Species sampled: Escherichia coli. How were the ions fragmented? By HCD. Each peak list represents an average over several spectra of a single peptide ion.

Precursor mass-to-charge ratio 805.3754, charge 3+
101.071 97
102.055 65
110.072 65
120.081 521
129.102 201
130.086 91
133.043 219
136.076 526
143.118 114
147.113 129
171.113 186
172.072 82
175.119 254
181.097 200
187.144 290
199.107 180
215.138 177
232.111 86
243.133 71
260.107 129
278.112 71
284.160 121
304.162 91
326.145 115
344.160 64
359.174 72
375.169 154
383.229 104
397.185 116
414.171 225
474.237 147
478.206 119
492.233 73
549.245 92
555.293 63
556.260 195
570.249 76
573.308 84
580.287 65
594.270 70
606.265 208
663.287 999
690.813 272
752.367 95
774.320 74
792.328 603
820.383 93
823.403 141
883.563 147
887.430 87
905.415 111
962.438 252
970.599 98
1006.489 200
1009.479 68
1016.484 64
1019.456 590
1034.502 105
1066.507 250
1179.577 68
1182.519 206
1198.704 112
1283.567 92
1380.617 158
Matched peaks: {"175.119": "y1", "304.162": "y2", "478.206": "y3", "549.245": "y4", "606.265": "y5", "663.287": "y6", "792.328": "y7", "905.415": "y8", "962.438": "y9", "1019.456": "y10", "1182.519": "y11", "1283.567": "y12", "1380.617": "y13", "690.813": "y13++", "215.138": "b2", "375.169": "b3", "474.237": "b4", "573.308": "b5", "887.430": "b8", "1034.502": "b9", "774.320": "y7-H2O", "555.293": "b5-H2O", "1016.484": "b9-H2O", "187.144": "a2", "1006.489": "a9", "143.118": "int(GL-CO)", "171.113": "int(GL)", "181.097": "int(PT-H2O)", "199.107": "int(PT)", "232.111": "int(C(cam)V-CO)", "243.133": "int(LE)", "260.107": "int(C(cam)V)", "278.112": "int(YGG)", "359.174": "int(C(cam)VV)", "101.071": "imm. Q", "102.055": "imm. E", "120.081": "imm. F", "133.043": "imm. C(cam)", "136.076": "imm. Y"}
ID: TLC(cam)VVQEGFPTYGGLEGGAM(carb)ER
Probability correct: 99%
Molecular formula: C103H160N28O35S2
Bond coverage: 18 of 21
Source protein: Tryptophanase (tnaA, P0A853)
Residues whose order the peaks leave open: T1-L2, Q6-G8